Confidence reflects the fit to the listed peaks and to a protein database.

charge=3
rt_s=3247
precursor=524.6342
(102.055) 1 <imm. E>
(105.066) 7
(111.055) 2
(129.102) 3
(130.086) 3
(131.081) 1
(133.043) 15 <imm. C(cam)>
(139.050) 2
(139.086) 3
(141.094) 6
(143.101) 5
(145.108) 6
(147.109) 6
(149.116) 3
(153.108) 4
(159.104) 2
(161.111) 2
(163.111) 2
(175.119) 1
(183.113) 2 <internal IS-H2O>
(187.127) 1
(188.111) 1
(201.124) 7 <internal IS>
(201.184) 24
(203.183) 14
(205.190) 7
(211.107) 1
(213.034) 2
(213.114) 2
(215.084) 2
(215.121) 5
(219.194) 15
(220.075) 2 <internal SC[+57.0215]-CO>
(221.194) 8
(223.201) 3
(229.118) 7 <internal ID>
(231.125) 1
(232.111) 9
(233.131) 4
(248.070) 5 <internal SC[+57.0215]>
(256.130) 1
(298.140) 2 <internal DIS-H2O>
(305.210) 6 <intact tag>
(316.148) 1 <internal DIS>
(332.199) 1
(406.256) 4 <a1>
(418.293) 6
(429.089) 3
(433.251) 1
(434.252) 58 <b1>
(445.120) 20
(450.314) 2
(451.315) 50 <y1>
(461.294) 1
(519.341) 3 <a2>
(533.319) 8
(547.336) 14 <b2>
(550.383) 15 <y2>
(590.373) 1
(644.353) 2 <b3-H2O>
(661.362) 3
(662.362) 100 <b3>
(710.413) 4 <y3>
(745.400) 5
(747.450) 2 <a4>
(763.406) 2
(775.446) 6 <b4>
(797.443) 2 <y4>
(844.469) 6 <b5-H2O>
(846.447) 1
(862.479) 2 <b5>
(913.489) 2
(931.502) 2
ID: [+304.2054]-EIDISC[+57.0215]VK[+304.2054]
Match probability: 99%
Also possible: none in contention
Modifications: an iTRAQ 8-plex tag on the N-terminus, carbamidomethylation on C6 and an iTRAQ 8-plex tag on K8 | Chemical formula: C54[13C]14H118N16[15N]2O21S | Explained intensity: 59% | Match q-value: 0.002 | Protein match: receptor protein-tyrosine kinase (Ephb2, F1MAJ0) | Protein positions: 729-736 | Measured neutral mass: 1570.881 Da | Stretches of unproven order: none

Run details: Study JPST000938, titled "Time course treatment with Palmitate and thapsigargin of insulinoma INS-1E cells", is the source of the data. The sample under study is from Rattus rattus. Protein digestion was performed with trypsin. The peptide ions were fragmented by HCD; the mass spectrometer was LTQ Orbitrap Velos.